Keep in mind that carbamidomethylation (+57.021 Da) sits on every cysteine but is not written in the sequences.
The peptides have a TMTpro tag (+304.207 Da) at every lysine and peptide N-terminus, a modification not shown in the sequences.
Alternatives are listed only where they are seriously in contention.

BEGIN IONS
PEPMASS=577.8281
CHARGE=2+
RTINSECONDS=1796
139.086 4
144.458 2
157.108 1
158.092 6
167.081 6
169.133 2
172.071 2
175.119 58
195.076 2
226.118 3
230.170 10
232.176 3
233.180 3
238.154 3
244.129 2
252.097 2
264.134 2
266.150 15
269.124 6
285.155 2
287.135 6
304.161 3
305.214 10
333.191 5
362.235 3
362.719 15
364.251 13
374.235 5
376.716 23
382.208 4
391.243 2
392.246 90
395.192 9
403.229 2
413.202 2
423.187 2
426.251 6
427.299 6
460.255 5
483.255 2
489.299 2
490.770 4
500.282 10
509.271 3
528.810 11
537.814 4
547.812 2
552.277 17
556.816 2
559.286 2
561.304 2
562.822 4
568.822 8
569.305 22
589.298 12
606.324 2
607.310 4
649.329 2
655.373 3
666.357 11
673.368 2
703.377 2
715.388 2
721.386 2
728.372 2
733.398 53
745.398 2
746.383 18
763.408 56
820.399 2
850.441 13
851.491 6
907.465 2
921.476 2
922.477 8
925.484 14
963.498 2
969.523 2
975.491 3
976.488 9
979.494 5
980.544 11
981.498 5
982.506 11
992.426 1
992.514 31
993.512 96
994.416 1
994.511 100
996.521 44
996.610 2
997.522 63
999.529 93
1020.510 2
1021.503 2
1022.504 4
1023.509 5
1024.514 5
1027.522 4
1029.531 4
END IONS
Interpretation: SPPS(-h2o)PVER
Confidence in the match: very likely, 90%
Mods: dehydration on S4
Molecular formula: C45[13C]7H84N12[15N]2O15
Theoretical neutral mass: 1153.6416 Da
Bond coverage: 7 of 7
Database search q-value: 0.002
Neutral mass: 1153.642 Da
Residues whose order the peaks leave open: none
Ions assigned:
175.119 y1
304.161 y2
403.229 y3
500.282 y4
569.305 y5
285.155 y5^2
666.357 y6
763.408 y7
382.208 y7^2
392.246 b1
489.299 b2
655.373 b4
851.491 b6
980.544 b7
157.108 y1-H2O
158.092 y1-NH3
287.135 y2-NH3
483.255 y4-NH3
552.277 y5-NH3
649.329 y6-NH3
745.398 y7-H2O
746.383 y7-NH3
364.251 a1
568.822 prec-H2O^2
264.134 internal PPS(-h2o)
266.150 internal S(-h2o)PV
395.192 internal S(-h2o)PVE
460.255 internal PPS(-h2o)PV
589.298 internal PPS(-h2o)PVE
305.214 tag ion

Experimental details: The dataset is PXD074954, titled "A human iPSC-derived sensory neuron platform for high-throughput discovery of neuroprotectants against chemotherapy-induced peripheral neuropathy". The sample was taken from Homo sapiens. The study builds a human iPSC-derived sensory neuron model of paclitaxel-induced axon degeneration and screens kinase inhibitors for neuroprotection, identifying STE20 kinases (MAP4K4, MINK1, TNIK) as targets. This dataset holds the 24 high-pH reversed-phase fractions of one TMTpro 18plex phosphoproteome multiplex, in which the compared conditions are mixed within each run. Recorded for this sample: run type: fraction series; extract: Fe-NTA phosphopeptide enrichment; fraction: 19. The protease used was trypsin. The instrument in this experiment was Orbitrap Ascend; ions were fragmented by HCD.